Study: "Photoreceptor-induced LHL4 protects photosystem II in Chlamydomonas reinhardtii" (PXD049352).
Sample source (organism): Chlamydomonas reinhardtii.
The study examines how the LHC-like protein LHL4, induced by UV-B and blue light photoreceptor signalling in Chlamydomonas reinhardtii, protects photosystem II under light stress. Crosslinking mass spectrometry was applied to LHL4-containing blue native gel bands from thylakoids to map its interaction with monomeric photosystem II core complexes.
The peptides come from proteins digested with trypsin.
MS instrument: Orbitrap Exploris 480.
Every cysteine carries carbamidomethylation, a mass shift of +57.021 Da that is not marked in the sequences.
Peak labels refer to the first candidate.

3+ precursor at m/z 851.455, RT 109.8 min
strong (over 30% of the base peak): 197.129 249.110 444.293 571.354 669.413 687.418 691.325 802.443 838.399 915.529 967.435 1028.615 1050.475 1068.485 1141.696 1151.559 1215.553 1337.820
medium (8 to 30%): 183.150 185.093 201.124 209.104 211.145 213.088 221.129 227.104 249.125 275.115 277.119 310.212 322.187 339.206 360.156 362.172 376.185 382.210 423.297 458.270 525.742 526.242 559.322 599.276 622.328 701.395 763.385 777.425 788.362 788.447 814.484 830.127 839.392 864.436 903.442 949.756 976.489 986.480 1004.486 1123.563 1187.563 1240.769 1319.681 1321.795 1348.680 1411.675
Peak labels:
mz,ion
1337.820,y12
915.529,y8
1215.553,b9
444.293,y4
1028.615,y9
802.443,y7
1141.696,y10
669.413,y12++
687.418,y6
197.129,int(PV)
1068.485,b8
691.325,b5
1050.475,b8-H2O
838.399,b6
967.435,b7
1151.559,b9-CH4SO
571.354,y10++
310.212,int(PVL)
830.127,precursor-CH4SO+++
559.322,y5
1004.486,b8-CH4SO
1411.675,b11
599.276,b9-H2O++
1240.769,y11
903.442,b7-CH4SO
526.242,b4-H2O
277.119,int(FE)
525.742,b8-H2O++
1187.563,a9
249.125,int(TF)
423.297,int(PVLL)
458.270,y8++
221.129,int(TF-CO)
Ranking:
1. (ac)-RM(ox)PTFFETFPVLLLDKDGIVR | likely, 75%